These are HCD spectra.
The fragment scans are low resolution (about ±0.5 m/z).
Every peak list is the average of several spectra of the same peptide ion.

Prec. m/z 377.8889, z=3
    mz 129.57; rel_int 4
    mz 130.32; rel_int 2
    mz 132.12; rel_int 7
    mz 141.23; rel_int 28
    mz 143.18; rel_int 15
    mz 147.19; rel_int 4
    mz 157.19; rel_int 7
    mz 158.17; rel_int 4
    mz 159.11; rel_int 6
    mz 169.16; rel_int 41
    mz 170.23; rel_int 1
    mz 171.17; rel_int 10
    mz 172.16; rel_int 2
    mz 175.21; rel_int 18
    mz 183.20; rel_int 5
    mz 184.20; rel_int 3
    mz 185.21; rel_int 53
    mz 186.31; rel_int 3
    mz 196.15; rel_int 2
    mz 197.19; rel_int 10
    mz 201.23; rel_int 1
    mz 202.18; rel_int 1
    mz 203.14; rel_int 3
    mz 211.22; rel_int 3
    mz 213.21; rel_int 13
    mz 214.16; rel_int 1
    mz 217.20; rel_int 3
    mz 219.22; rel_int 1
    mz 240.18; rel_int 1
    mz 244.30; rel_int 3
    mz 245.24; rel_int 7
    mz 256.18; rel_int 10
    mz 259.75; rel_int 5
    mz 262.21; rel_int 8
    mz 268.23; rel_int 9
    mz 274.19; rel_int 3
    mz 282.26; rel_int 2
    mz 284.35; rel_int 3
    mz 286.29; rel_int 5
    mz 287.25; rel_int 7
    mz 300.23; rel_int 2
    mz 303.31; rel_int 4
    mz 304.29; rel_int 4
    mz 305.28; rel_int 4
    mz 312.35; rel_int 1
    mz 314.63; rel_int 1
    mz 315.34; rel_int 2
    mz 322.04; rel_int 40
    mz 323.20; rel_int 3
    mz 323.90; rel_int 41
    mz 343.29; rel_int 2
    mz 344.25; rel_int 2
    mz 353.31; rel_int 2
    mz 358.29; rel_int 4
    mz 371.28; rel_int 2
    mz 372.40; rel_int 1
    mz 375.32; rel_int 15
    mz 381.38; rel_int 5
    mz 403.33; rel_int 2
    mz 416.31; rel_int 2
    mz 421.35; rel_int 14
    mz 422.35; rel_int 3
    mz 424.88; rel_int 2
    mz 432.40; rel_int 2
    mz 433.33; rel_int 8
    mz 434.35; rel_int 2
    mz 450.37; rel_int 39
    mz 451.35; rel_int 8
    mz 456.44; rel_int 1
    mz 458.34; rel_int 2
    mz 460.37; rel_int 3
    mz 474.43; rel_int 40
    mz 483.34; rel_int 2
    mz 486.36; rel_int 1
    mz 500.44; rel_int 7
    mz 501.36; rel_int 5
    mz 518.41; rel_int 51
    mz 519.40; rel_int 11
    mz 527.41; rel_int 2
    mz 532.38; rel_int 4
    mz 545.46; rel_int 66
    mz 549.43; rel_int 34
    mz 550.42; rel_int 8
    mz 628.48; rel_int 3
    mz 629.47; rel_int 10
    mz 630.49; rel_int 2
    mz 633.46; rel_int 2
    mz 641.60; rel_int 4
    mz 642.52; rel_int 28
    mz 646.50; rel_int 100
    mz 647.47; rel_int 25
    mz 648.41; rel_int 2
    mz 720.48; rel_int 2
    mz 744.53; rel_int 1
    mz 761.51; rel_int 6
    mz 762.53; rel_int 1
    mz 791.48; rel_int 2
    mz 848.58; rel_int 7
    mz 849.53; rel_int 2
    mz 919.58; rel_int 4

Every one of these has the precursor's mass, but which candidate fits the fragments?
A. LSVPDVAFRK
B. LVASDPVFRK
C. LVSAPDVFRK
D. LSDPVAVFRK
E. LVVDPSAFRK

LVASDPVFRK, choice B.

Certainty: near certain, 99%
Matched peaks: {"y5": 646.50, "a2": 185.21, "y5²⁺": 323.90, "y3": 450.37, "y4": 549.43, "y5 M+1": 647.47, "b2": 213.21, "a3": 256.18, "y5-NH3": 629.47, "y3-NH3": 433.33, "y3 M+1": 451.35, "y4 M+1": 550.42, "y7": 848.58, "y6": 761.51, "y6²⁺": 381.38, "y2": 303.31, "y1": 147.19, "y8": 919.58, "b3": 284.35, "y8²⁺": 460.37, "y7 M+1": 849.53, "y5-NH3 M+1": 630.49, "b4-H2O": 353.31, "y3-NH3 M+1": 434.35, "y6 M+1": 762.53}